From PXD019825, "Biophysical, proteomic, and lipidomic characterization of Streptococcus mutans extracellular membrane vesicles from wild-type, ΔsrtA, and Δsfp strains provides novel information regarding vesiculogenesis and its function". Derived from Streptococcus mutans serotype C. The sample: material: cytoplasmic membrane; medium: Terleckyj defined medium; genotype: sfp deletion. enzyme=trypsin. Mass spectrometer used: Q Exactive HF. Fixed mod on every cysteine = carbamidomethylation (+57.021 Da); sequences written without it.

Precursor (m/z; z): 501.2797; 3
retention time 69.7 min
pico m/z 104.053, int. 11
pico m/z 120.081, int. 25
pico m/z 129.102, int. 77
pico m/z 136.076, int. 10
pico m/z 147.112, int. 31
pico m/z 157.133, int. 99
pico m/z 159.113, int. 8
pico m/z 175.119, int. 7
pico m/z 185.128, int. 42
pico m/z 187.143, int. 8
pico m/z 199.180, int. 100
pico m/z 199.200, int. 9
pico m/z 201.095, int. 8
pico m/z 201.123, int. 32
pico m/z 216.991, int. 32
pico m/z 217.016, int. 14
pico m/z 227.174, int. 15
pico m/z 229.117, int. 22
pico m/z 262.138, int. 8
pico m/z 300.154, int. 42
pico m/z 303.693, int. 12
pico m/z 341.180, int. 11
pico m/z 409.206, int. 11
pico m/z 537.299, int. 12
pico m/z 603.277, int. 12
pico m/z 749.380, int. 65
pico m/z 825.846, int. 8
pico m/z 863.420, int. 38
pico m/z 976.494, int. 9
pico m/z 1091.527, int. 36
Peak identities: 147.11 -> y1, 262.14 -> y2, 409.21 -> y3, 537.30 -> y4, 749.38 -> y6, 863.42 -> y7, 976.49 -> y8, 1091.53 -> y9, 227.17 -> b2, 129.10 -> y1-H2O, 199.18 -> a2, 157.13 -> int. IA-CO, 185.13 -> int. IA, 201.12 -> int. ID-CO, 229.12 -> int. ID, 300.15 -> int. AID, 341.18 -> int. PDK, 603.28 -> int. PDKFD, 120.08 -> Imm-F
Suggested sequence: IIAIDINPDKFDK, probability 99%
Chemical formula: C69H112N16O21
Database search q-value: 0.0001
Protein: S-(hydroxymethyl)glutathione dehydrogenase (IGS65_008260, A0AAX1K2B0)
Position in protein: 217-229
Species: Streptococcus mutans